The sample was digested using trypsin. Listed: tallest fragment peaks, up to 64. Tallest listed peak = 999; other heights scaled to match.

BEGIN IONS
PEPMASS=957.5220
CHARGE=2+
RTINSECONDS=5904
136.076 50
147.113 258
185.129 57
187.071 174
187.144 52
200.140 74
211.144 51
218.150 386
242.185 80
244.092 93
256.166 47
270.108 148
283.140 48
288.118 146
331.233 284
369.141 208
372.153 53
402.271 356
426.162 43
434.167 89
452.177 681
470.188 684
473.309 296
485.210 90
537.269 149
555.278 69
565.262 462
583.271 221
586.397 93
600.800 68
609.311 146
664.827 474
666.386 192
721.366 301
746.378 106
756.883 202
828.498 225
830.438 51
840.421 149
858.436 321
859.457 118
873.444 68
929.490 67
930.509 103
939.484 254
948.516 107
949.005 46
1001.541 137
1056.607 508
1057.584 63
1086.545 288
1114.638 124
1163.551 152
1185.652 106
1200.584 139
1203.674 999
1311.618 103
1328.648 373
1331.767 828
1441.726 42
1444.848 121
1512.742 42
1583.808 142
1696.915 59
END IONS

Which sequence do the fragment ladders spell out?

Converting the precursor at m/z 957.5220 (2+) to neutral mass gives 1913.029 Da.

The y series is read from the C-terminus and starts from water plus a proton (19.018):
y1 147.113: +128.095 = K
y2 218.150: +71.037 = A
y3 331.233: +113.083 = L/I
y4 402.271: +71.038 = A
y5 473.309: +71.038 = A
y6 586.397: +113.088 = L/I
y8 828.498: +242.101 = tentatively N + Q, order unknown
y10 1056.607: +228.109 = tentatively D + L/I, or E + V, or M + P, order unknown
y11 1203.674: +147.067 = F
y12 1331.767: +128.093 = K
y13 1444.848: +113.081 = L/I
Remaining mass between the last y ion and MH+: 469.19 = unidentified residues

We read the b series from the N-terminus, starting from a proton (1.007):
b? 369.141: +368.134 = unidentified residues
b? 470.188: +101.047 = T
b? 583.271: +113.083 = L/I
b? 858.436: +275.165 = tentatively F + K, order unknown
b? 1086.545: +228.109 = tentatively D + L/I, or E + V, or M + P, order unknown
b? 1200.584: +114.039 = N
b? 1328.648: +128.064 = Q
b? 1441.726: +113.078 = L/I
b? 1583.808: +142.082 = a mass that would fit A + A
MH+ minus water minus the last b ion: 312.22 = a mass that would fit R + R

The steps fix (368.134 Da)TLKF(228.109 Da)NQLAALAK, where a mass stands for residues that they leave open. L = Leu or Ile.

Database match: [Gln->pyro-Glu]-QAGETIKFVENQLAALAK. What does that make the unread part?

368.134 Da is [Gln->pyro-Glu]-QAGE, whose residues add up to 368.133.
228.109 Da is VE, whose residues add up to 228.111.
Its calculated mass is 1913.026 Da, and the precursor gives 1913.029.

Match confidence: 0.99
Peak labels:
- 147.113: y1
- 185.129: int. LA
- 187.071: int. GE
- 200.140: y2-H2O
- 218.150: y2
- 242.185: int. IK
- 244.092: int. EN
- 256.166: int. LAA
- 270.108: int. GET-H2O
- 288.118: int. GET
- 331.233: y3
- 369.141: b4
- 372.153: int. ENQ
- 402.271: y4
- 452.177: b5-H2O
- 470.188: b5
- 473.309: y5
- 555.278: a6
- 565.262: b6-H2O
- 583.271: b6
- 586.397: y6
- 600.800: b11^2
- 664.827: b12^2
- 666.386: y12^2
- 721.366: b13^2
- 756.883: b14^2
- 828.498: y8
- 830.438: a8
- 840.421: b8-H2O
- 858.436: b8
- 939.484: b9-H2O
- 948.516: p-H2O^2
- 949.005: p-NH3^2
- 1056.607: y10
- 1086.545: b10
- 1185.652: y11-H2O
- 1200.584: b11
- 1203.674: y11
- 1311.618: b12-NH3
- 1328.648: b12
- 1331.767: y12
- 1441.726: b13
- 1444.848: y13
- 1583.808: b15